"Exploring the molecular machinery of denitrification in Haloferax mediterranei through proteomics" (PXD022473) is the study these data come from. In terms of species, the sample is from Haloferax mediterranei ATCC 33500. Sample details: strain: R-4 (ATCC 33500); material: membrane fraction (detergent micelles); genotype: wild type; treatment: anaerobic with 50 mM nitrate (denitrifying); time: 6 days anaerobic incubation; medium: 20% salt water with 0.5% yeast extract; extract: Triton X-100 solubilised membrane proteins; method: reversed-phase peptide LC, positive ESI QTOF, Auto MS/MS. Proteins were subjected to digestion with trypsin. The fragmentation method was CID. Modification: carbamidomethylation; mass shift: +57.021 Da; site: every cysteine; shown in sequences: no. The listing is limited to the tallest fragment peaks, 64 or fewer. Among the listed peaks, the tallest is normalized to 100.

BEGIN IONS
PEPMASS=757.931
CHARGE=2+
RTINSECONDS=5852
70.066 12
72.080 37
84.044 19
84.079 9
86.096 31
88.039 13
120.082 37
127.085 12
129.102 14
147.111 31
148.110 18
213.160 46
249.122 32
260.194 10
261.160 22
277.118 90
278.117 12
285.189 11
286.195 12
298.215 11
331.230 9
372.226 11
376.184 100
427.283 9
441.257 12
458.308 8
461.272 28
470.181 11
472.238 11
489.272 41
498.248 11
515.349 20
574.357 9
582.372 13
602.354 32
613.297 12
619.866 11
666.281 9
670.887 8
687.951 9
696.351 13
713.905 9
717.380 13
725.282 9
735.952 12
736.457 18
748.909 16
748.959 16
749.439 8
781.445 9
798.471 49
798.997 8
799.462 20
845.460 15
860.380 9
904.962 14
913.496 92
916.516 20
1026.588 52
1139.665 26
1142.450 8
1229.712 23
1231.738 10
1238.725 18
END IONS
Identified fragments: y1 (147.111) | y2 (260.194) | y3 (331.230) | y5 (515.349) | y8 (798.471) | y9 (913.496) | y10 (1026.588) | y11 (1139.665) | y12 (1238.725) | y12 2+ (619.866) | b2 (277.118) | b3 (376.184) | b4 (489.272) | b5 (602.354) | b6 (717.380) | y1-H2O (129.102) | y4-NH3 (427.283) | y8-NH3 (781.445) | a2 (249.122) | a4 (461.272) | a5 (574.357) | p-H2O 2+ (748.909) | VL internal (213.160) | imm. P (70.066) | imm. V (72.080) | imm. E-H2O (84.044) | imm. K-NH3 (84.079) | imm. L/I (86.096) | imm. D (88.039) | imm. F (120.082)
Proposed sequence: FEVLIDPDAALALK, 99%
PTMs: none | Calculated monoisotopic mass: 1513.8392 Da | Explained intensity: 68% | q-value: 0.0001 | Protein: RNA-associated protein (HFX_1422, I3R4H2) | Measured neutral mass: 1513.847 Da | Stretches of unproven order: F1-E2, P7-A9, A10-L11